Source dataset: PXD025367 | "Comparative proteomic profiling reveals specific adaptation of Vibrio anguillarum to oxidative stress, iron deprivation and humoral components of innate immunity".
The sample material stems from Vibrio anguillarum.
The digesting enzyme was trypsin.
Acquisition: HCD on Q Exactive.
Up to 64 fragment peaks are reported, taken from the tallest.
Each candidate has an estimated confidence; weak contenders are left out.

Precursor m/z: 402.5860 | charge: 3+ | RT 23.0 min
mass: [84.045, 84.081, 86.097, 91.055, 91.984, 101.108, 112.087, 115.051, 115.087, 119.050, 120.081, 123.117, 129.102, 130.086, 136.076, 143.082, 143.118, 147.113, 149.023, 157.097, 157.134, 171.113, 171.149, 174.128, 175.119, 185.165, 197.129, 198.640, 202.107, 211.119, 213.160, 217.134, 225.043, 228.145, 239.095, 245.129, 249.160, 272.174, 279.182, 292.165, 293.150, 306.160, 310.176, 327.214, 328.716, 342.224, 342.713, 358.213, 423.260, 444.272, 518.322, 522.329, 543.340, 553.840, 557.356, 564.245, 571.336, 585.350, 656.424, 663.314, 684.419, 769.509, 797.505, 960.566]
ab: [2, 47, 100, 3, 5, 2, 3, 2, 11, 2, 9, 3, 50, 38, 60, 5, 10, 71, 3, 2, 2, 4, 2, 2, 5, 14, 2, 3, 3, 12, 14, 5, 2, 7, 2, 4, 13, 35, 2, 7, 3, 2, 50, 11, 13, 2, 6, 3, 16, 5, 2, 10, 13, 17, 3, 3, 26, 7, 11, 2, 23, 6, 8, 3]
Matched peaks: K-NH3 immonium at 84.081; L/I immonium at 86.097; K immonium at 101.108; R-NH3 immonium at 112.087; F immonium at 120.081; y1-H2O at 129.102; y1-NH3 at 130.086; Y immonium at 136.076; a2 at 143.118; y1 at 147.113; b2 at 171.113; internal-LV-CO at 185.165; internal-LV at 213.160; internal-PF-CO at 217.134; internal-AR at 228.145; internal-PF at 245.129; y2-H2O at 292.165; y2-NH3 at 293.150; y2 at 310.176; b3 at 327.214; b6++ at 342.713; internal-PFL at 358.213; y3 at 423.260; y8++ at 518.322; y4 at 522.329; a5 at 543.340; y9++ at 553.840; b5 at 571.336; a6 at 656.424; b6 at 684.419
Best hit: VARPFLVLYK
Confidence in the match: 99%
Mods: none | Elemental formula: C60H96N14O12 | Theoretical neutral mass: 1204.7332 Da | Mass error: +2.4 ppm | Intensity explained: 78% | Backbone bonds with an ion: 8 of 9 | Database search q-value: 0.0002 | From protein: Phosphate-binding protein (DYL72_16090, A0A191W982) | Protein positions: 231-240 | Organism: Vibrio anguillarum | Precursor neutral mass: 1204.736 Da | Residues whose order the peaks leave open: P4-F5